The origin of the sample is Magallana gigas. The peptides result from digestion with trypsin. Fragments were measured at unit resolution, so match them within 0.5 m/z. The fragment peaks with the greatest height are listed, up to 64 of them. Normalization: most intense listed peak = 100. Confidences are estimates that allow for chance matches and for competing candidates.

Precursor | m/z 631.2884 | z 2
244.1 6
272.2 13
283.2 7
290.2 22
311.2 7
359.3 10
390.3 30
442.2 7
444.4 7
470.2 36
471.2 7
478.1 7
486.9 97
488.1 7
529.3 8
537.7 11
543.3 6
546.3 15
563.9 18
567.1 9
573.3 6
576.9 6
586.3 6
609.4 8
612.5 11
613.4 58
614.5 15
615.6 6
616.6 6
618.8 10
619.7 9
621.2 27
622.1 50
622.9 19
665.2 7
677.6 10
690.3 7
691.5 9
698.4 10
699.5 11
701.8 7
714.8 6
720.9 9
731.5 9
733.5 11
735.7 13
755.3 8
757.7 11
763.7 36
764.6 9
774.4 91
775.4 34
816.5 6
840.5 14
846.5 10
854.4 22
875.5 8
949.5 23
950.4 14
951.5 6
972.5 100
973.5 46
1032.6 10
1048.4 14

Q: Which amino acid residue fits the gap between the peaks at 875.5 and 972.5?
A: Gap 97.0: proline (P), residue mass 97.1.

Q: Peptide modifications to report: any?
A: Yes. Modification entry: carbamidomethylation on C2.

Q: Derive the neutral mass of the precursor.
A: In daltons, 1260.562, from (m/z − 1.00728) × 2.

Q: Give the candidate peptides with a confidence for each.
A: EC(+57.02)PTPMGVWGK - almost certain, 99%

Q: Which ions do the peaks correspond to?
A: 272.2 (b2-H2O); 290.2 (b2); 359.3 (a3); 390.3 (y3); 470.2 (b4-H2O); 471.2 (b4-H2O isotope); 486.9 (y9 2+); 529.3 (y5-NH3); 546.3 (y5); 622.1 (precursor-H2O 2+); 698.4 (b6-H2O); 755.3 (b7-H2O); 774.4 (y7); 775.4 (y7 isotope); 854.4 (b8-H2O); 875.5 (y8); 972.5 (y9); 973.5 (y9 isotope)

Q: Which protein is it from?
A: prostaglandin-endoperoxide synthase (A0A8W8L0M1), residues 233 to 243; it is shared, with other genes numbering 4.

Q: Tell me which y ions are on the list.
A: y3, y5, y7, y8 and y9.

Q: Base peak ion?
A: The m/z 972.5 peak is y9, meaning the last 9 residues (PTPMGVWGK), charge 1+.